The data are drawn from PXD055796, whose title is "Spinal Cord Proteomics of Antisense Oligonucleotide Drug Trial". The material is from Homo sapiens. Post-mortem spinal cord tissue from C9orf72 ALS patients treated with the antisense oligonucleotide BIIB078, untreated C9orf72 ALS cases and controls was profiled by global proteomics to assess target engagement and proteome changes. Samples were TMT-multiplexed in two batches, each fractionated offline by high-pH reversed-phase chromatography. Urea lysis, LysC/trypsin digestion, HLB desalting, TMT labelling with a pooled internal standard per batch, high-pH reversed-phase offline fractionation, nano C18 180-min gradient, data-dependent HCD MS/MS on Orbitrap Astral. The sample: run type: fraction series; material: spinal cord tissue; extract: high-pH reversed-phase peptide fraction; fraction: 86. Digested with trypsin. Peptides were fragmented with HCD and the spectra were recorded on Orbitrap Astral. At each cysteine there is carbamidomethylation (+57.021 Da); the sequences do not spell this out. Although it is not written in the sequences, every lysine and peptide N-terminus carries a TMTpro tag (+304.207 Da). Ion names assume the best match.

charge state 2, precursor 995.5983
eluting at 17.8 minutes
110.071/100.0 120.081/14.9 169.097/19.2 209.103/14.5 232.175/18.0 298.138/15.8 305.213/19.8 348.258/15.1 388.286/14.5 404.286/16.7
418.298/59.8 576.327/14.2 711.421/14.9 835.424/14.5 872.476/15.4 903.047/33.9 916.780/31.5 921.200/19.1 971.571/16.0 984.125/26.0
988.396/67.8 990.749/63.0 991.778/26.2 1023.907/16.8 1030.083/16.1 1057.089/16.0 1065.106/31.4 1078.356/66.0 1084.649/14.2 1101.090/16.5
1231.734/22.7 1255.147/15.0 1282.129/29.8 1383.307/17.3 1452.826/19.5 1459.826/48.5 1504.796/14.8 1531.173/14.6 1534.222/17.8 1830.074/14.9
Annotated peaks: y9 at 971.571, y10 +I at 1084.649, y11 +F at 1231.734, y13 +PM at 1459.826, b1 +L at 418.298, imm. F at 120.081, cleaved tag at 305.213
Putative peptide: LLPMFIIVVPGMISR
Confidence: fairly confident
Chemical formula: C88[13C]7H161N19[15N]2O20S2
Calculated monoisotopic mass: 1989.1844 Da
Precursor mass error: -1.2 ppm
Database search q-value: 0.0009
Species: Homo sapiens
Precursor neutral mass: 1989.182 Da
Order taken from the database: P3-M4, I7-R15